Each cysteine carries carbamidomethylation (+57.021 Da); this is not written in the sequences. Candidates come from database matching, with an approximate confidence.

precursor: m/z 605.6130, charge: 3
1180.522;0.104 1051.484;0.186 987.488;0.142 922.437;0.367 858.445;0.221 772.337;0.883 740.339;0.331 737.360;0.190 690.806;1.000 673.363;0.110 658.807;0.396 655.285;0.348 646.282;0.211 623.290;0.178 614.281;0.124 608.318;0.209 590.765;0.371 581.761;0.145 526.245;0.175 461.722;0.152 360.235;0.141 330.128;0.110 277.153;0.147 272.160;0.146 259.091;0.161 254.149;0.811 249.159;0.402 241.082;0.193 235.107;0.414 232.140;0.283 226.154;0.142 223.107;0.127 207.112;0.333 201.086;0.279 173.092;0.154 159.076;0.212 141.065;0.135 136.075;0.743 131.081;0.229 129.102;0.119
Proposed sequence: GTIYAEEEGQETM(+15.99)KGR (very strong)
Modifications: oxidation on M13 | Chemical formula: C74H119N21O30S | Precursor error: +1.1 ppm | Species: Homo sapiens
Fragment annotation:
mz,ion
131.08,a2
136.08,immonium Y
141.07,b2-18
159.08,b2
173.09,internal AE-28
201.09,internal AE
207.11,internal YA-28
232.14,y2
235.11,internal YA
241.08,internal EE-18
249.16,internal IY-28
254.15,b3-18
259.09,internal EE
272.16,b3
277.15,internal IY
330.13,internal AEE
360.24,y3
461.72,y8^2
526.25,y9^2
581.76,y10-18^2
590.77,y10^2
608.32,y5
623.29,y11-64^2
646.28,y11-18^2
655.29,y11^2
658.81,y12-64^2
673.36,y6-64
690.81,y12^2
737.36,y6
740.34,y13-64^2
772.34,y13^2
858.45,y8-64
922.44,y8
987.49,y9-64
1051.48,y9
1180.52,y10

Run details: The origin of the sample is Homo sapiens. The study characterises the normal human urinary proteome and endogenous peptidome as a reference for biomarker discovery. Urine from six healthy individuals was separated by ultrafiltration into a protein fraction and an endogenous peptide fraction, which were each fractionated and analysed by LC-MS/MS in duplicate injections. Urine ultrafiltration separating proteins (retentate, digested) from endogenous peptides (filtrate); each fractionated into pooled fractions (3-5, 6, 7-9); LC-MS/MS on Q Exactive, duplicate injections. Fragmentation: HCD.